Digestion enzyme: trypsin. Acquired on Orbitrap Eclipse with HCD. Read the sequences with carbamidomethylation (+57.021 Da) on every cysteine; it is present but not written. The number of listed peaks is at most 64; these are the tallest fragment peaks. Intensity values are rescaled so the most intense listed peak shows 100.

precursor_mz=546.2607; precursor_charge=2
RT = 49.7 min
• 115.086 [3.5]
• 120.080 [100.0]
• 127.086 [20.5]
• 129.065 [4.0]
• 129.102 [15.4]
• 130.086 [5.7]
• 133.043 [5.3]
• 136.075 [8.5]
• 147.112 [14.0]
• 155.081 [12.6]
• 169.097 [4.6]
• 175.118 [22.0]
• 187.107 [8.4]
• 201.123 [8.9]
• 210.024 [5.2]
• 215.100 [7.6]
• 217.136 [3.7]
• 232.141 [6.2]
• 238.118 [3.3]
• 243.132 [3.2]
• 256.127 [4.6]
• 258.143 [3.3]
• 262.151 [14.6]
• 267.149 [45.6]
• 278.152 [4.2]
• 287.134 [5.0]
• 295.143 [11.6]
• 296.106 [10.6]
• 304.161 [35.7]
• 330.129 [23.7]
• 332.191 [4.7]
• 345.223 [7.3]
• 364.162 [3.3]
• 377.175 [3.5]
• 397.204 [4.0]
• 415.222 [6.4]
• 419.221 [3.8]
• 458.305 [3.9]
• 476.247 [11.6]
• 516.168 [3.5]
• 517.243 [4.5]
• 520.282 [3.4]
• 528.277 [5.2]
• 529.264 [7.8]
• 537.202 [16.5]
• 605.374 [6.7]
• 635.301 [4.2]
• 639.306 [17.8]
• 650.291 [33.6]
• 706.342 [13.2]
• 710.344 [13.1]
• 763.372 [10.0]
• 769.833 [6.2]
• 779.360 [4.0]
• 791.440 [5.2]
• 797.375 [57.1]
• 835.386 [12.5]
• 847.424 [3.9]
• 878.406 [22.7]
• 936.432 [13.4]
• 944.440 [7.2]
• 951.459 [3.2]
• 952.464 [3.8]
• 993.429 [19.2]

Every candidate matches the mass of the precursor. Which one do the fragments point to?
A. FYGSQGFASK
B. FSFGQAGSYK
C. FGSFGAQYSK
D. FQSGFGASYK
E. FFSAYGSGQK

The answer is E. Matched b and y ions: 2 for A, 4 for B, 3 for C, 3 for D and 9 for E.

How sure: 0.99
Peak assignments: 120.080 -> imm. F, 129.102 -> y1-H2O, 130.086 -> y1-NH3, 136.075 -> imm. Y, 147.112 -> y1, 258.143 -> y2-NH3, 267.149 -> a2, 295.143 -> b2, 332.191 -> y3, 364.162 -> b3-H2O, 419.221 -> y4, 476.247 -> y5, 639.306 -> y6, 710.344 -> y7, 779.360 -> y8-H2O, 797.375 -> y8, 944.440 -> y9
Probably mixed in: GPTEADELMK [z=2] - 155.081 -> b2, 256.127 -> b3, 278.152 -> y2, 635.301 -> y5, 706.342 -> y6, 835.386 -> y7, 936.432 -> y8